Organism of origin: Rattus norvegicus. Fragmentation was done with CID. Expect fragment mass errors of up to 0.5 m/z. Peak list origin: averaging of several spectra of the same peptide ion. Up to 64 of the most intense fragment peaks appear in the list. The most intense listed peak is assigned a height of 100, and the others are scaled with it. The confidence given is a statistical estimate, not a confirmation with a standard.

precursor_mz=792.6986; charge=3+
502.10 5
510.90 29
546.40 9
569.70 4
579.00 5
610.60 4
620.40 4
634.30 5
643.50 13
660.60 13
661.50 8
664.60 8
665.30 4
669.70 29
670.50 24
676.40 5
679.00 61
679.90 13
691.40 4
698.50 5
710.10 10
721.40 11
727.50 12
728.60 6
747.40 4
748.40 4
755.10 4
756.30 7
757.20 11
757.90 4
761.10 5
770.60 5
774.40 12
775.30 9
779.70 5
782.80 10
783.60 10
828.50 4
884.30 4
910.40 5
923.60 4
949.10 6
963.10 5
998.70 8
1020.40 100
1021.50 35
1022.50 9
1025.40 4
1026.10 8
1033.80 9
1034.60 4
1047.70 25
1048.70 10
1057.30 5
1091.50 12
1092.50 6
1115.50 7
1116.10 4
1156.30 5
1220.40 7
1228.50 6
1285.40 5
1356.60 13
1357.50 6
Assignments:
721.40,y7
923.60,y9
1020.40,y10
510.90,y10²⁺
1091.50,y11
546.40,y11²⁺
660.60,y13²⁺
676.40,b6
910.40,b8
1057.30,b9
1285.40,b11
643.50,b11²⁺
1356.60,b12
679.00,b12²⁺
727.50,b13²⁺
828.50,b15²⁺
963.10,b18²⁺
1033.80,b20²⁺
1115.50,b21²⁺
669.70,b12-H2O²⁺
1021.50,y10 isotope
1092.50,y11 isotope
1357.50,b12 isotope
Interpretation: SC(cam)DKGQSFFVEAPDSPATAAYK (confident, 99%)
Modified residues: carbamidomethylation on C2 | Elemental formula: C104H154N26O36S | Theoretical neutral mass: 2375.0740 Da | Explained intensity: 57% | Cleavages seen: 10 of 21 | Stretches of unproven order: S1-Q6, S7-F8, V10-E11, D14-S15, P16-T18